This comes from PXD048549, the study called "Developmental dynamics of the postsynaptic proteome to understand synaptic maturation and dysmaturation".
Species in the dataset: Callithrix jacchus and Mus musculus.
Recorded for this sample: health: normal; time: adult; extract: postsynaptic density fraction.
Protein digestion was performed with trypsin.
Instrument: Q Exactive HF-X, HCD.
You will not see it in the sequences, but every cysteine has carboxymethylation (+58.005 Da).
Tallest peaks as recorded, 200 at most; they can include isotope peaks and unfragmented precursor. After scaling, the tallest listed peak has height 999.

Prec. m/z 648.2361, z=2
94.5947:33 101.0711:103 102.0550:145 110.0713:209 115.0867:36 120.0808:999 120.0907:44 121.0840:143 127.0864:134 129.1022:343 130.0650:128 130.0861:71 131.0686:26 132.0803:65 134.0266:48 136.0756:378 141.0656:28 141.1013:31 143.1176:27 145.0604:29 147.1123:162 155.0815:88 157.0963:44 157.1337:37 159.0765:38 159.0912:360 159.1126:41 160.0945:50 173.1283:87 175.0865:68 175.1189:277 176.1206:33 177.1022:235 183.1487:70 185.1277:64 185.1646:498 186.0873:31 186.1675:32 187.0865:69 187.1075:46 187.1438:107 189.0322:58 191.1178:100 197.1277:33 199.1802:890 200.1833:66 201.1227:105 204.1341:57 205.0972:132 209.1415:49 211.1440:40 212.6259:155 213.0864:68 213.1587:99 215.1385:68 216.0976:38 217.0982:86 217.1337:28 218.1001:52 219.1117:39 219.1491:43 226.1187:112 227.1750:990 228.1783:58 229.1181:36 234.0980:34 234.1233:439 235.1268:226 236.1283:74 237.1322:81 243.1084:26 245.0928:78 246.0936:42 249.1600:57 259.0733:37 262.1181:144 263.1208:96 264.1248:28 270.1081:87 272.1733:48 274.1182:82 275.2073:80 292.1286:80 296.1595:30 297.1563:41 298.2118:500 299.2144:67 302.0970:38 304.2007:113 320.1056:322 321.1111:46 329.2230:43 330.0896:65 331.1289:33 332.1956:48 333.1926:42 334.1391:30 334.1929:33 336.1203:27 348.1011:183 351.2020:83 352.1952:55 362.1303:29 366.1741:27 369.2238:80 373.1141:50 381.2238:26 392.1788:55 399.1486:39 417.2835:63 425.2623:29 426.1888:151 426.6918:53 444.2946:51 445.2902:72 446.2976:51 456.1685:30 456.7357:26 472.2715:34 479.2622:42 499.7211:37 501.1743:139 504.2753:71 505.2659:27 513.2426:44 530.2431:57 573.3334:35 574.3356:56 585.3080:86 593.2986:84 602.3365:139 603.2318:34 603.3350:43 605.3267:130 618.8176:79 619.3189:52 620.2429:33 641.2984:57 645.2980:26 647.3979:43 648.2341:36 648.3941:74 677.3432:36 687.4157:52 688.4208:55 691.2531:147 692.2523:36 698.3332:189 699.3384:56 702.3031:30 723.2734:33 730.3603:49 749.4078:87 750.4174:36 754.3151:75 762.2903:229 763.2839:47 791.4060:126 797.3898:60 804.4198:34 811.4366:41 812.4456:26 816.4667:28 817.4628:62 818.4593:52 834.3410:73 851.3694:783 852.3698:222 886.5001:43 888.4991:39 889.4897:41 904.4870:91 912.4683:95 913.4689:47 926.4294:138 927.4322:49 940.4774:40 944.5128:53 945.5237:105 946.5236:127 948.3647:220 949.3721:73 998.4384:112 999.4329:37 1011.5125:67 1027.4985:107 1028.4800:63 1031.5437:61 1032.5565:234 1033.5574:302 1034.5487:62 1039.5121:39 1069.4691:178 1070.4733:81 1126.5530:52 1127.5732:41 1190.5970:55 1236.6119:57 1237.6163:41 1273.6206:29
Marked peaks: 175.1189: y1 +R | 272.1733: y2 +P | 369.2238: y3 +P | 530.2431: y4 +C | 691.2531: y5 +C | 762.2903: y6 +A | 948.3647: y7 +W | 348.1011: b2 +CW | 352.1952: y3-NH3 | 330.0896: b2-H2O | 134.0266: a1 | 320.1056: a2 | 648.2341: parent^2+ | 159.0912: immonium W | 160.0945: immonium W M+1 | 176.1206: y1 M+1 | 321.1111: a2 M+1 | 692.2523: y5 M+1 | 949.3721: y7 M+1
Shortlist:
1) CWWACCPPR (prob. 90%)
Precursor error: +0.5 ppm
Matched intensity: 12%
Bond coverage: 7 of 8
Further peaks fit a co-eluting peptide: GFSLSDVPQAEISGEHLR, 3+, precursor 647.99. Ions: 205.0972: b2 | 292.1286: b3 | 425.2623: y3 | 811.4366: y7 | 940.4774: y8